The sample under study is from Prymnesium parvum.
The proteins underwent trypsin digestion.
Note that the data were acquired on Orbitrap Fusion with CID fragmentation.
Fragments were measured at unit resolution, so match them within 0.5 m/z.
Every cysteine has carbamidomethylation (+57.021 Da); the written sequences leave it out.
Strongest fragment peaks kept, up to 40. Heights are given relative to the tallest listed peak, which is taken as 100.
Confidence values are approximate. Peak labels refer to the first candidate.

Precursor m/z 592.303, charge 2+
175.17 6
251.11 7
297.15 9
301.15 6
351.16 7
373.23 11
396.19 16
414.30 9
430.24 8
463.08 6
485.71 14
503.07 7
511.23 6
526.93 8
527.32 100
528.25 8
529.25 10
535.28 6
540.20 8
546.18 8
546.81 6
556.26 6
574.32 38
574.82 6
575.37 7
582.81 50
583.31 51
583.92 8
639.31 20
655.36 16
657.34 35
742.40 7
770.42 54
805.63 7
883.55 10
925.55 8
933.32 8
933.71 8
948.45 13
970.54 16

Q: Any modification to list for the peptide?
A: No, nothing to report.

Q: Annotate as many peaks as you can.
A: {"y1": 175.17, "y3": 373.23, "y4": 430.24, "y5": 527.32, "y6": 655.36, "y7": 770.42, "y8": 883.55, "y9": 970.54, "y9^2": 485.71, "y10^2": 535.28, "b4": 301.15, "b5": 414.30, "b6": 529.25, "b7": 657.34, "b5-H2O": 396.19, "b6-H2O": 511.23, "b7-H2O": 639.31, "parent-H2O^2": 583.31, "y5+i": 528.25}

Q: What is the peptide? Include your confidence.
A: GGVSIDQPGPTR, 99%

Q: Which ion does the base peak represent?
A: m/z 527.32 is assigned as y5, that is, the last 5 residues (PGPTR), charge 1+.

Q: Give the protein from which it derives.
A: Uncharacterized protein (AB1Y20_021641, A0AB34JKR6), residues 53 to 64.

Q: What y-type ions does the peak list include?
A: y1, y3, y4, y5, y6, y7, y8, y9 and y10.

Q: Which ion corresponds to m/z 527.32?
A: The ion observed at m/z 527.32 is y5. It represents the last 5 residues (PGPTR), charge 1+.